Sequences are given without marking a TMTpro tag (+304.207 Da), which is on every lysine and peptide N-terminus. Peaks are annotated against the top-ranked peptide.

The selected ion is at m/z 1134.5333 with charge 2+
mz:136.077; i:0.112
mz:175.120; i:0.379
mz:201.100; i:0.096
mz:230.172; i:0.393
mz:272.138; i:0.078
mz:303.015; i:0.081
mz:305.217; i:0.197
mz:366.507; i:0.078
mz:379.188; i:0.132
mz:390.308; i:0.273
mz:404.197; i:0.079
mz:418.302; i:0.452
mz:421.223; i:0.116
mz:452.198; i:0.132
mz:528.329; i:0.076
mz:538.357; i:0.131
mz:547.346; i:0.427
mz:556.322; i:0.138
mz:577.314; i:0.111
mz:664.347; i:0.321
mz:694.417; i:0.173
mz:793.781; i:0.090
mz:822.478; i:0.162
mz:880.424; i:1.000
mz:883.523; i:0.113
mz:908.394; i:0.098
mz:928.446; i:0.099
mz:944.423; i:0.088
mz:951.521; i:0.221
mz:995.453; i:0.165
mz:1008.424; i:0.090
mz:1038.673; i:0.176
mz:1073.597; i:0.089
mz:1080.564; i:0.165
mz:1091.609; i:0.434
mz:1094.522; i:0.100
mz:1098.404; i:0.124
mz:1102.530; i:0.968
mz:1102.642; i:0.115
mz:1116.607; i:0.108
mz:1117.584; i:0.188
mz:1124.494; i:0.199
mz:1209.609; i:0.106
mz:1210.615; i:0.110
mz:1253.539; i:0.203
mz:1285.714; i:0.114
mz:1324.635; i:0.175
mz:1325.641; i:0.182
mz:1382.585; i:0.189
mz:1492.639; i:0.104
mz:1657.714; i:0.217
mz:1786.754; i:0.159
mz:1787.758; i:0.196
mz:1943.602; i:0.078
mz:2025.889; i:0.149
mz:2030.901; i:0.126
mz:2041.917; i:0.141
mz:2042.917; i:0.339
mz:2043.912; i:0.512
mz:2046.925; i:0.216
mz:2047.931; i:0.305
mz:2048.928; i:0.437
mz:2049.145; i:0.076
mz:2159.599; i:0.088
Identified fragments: 136.077 imm Y | 175.120 y1 | 305.217 whole tag | 390.308 a1 | 418.302 b1 | 421.223 y3-CH4SO | 547.346 b2 | 577.314 y5-CH4SO | 664.347 y6-CH4SO | 694.417 b3 | 822.478 b4 | 880.424 y8-CH4SO | 944.423 y8 | 951.521 b5 | 995.453 y9-CH4SO | 1080.564 b6 | 1102.530 prec-CH4SO++ | 1124.494 y10-CH4SO | 1209.609 b7 | 1210.615 b7 isotope | 1253.539 y11-CH4SO | 1324.635 b8 | 1325.641 b8 isotope | 1382.585 y12-CH4SO | 1657.714 y14-CH4SO | 1786.754 y15-CH4SO | 1787.758 y15-CH4SO isotope
Putative peptide: LEFQEEEDSESGVYM[Oxidation]R
How sure: high, 98%
Chemical formula: C90[13C]7H147N21[15N]2O37S | Monoisotopic mass: 2267.0224 Da | Share of listed intensity explained: 54% | Bonds covered: 9 of 15 | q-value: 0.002 | Protein's organism: Mus musculus

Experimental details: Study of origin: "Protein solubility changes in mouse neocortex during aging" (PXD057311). The sample derives from Mus musculus. The study examines how protein solubility changes in mouse neocortex during aging, profiling the insoluble proteome (insolubilome) as a readout of proteostasis. Neocortex tissue fractions from mice of different ages were labelled with 18-plex TMT, pooled and fractionated, so every run contains all conditions. Recorded for this sample: run type: fraction series; material: neocortex; fraction: basic pH fraction 30. Protein digestion was performed with trypsin. Spectra were recorded on Orbitrap Exploris 480 using HCD fragmentation.